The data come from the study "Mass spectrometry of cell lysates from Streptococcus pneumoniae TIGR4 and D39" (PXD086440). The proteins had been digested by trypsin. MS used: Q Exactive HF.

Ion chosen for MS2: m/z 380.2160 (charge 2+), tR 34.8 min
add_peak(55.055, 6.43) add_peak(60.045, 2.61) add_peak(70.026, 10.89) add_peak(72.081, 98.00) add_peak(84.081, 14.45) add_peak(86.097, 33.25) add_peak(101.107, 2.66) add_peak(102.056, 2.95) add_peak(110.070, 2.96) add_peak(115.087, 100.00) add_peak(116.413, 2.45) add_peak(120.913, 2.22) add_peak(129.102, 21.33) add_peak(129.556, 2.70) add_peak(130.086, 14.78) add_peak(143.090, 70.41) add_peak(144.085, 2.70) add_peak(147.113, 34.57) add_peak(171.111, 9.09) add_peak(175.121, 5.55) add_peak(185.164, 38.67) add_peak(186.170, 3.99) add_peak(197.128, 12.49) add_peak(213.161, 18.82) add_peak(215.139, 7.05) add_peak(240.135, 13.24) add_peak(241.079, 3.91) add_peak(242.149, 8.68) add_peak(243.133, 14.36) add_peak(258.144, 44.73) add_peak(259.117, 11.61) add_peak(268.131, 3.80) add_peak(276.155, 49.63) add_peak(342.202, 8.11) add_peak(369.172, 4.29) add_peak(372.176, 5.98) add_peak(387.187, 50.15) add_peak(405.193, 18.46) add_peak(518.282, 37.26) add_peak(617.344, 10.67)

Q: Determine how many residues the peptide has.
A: Length: 7 residues.

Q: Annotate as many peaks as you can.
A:
72.081: imm(V)
84.081: imm(K-NH3)
86.097: imm(L/I)
101.107: imm(K)
102.056: imm(E)
115.087: a2
129.102: y1-H2O
130.086: y1-NH3
147.113: y1
171.111: internal-AV
185.164: internal-VI-CO
213.161: internal-VI
215.139: internal-IE-CO
242.149: b3
243.133: internal-IE
258.144: y2-H2O
276.155: y2
342.202: internal-VIE
372.176: internal-IEE
387.187: y3-H2O
405.193: y3
518.282: y4
617.344: y5

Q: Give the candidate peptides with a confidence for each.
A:
1. AAVIEEK (confidence 99%)

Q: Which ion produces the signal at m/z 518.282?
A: The identity of the m/z 518.282 peak is y4: the last 4 residues (IEEK), charge 1+.

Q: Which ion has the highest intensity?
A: The signal at m/z 115.087 is annotated a2: the first 2 residues (AA), charge 1+, minus CO.

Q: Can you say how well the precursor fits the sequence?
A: Error 0.0 ppm vs. calculated m/z 380.2160.

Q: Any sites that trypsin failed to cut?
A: It has none.